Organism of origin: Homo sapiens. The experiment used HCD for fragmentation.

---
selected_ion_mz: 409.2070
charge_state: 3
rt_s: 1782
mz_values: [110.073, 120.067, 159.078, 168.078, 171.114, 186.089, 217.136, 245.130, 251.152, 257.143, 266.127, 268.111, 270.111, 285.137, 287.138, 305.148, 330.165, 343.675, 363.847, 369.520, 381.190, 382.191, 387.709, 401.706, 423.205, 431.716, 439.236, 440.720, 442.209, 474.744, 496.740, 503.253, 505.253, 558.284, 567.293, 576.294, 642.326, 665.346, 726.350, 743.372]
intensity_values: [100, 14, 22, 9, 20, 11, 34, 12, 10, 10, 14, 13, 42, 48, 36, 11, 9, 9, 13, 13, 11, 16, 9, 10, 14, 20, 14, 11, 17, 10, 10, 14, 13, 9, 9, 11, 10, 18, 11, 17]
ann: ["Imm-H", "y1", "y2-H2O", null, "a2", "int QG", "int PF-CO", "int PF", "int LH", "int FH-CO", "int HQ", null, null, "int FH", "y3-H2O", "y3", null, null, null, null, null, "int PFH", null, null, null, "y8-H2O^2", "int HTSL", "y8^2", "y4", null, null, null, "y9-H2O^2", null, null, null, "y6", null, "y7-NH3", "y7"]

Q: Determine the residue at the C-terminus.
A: T (threonine).

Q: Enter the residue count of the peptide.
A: 11 residues.

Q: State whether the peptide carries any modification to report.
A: No.

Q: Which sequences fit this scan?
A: TPFHTSLHQGT (prob. 0.99)

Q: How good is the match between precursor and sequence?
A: m/z (calc) = 409.2035; error = +8.5 ppm.